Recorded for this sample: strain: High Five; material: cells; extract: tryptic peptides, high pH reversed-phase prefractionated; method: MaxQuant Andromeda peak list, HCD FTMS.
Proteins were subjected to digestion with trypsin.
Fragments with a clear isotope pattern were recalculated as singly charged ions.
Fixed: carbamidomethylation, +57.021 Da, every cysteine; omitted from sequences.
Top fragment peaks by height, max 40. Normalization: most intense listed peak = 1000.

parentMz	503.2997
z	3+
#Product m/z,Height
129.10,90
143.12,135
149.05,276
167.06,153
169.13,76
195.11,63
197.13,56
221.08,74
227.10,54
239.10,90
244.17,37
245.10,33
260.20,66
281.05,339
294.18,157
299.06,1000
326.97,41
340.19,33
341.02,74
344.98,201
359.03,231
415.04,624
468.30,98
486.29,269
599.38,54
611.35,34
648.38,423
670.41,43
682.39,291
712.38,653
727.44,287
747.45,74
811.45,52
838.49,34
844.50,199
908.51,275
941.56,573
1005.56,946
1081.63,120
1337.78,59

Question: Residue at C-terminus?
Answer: K, lysine.

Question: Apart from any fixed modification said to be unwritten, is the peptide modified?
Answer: No, none.

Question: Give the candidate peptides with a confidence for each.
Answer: GLGAKPSAVGALPEIK
Conf.: 99%
Alternatives: none in contention

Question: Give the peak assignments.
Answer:
ion	m/z
y2	260.20
y4	486.29
y5	599.38
y6	670.41
y7	727.44
y11	1081.63
y14	1337.78
b7	611.35
b8	682.39
b10	838.49
y1-H2O	129.10
a2	143.12
int LPE	340.19